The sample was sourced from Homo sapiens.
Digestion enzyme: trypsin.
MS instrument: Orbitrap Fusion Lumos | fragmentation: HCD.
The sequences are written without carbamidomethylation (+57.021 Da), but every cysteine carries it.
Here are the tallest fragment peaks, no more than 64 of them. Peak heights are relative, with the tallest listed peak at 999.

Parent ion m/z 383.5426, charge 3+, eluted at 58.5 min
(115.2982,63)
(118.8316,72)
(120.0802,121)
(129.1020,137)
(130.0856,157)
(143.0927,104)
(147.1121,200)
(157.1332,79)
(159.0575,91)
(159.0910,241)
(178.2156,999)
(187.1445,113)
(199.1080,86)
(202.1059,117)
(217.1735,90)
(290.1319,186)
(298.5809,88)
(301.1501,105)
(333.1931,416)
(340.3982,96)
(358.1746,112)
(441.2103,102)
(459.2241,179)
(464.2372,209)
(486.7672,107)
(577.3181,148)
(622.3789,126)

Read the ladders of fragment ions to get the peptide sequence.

Since the precursor at m/z 383.5426 has charge 3+, its neutral mass is 1147.606 Da.

y ladder (C-terminus first), start = water + proton (19.018):
y1 147.1121: +128.0943 = K
y2 333.1931: +186.0810 = W
y3 464.2372: +131.0441 = M
y4 577.3181: +113.0809 = L/I
MH+ - last y ion: 571.30 = residues left unassigned

Starting from a proton (1.007), the b series reads from the N-terminus:
b 358.1746: +357.1673 = residues left unassigned
b 459.2241: +101.0495 = T

Joining the ladders at b 459.2241 and y 577.3181: 113.08 = L/I

Result: <gap 357.1673>TLLMWK, incomplete where a mass is shown. L stands for leucine or isoleucine, which have the same mass.

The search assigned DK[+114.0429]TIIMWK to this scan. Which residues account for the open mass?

357.1673 = DK[+114.0429] (calculated 357.165)
Peptide mass: 1147.606 Da (calculated).

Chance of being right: 0.99
Assignments: 147.1121 [y1 +K], 333.1931 [y2 +W], 464.2372 [y3 +M], 577.3181 [y4 +I], 358.1746 [b2 +DK[+114.0429]], 459.2241 [b3 +T], 129.1020 [y1-H2O], 130.0856 [y1-NH3], 441.2103 [b3-H2O], 159.0910 [imm. W]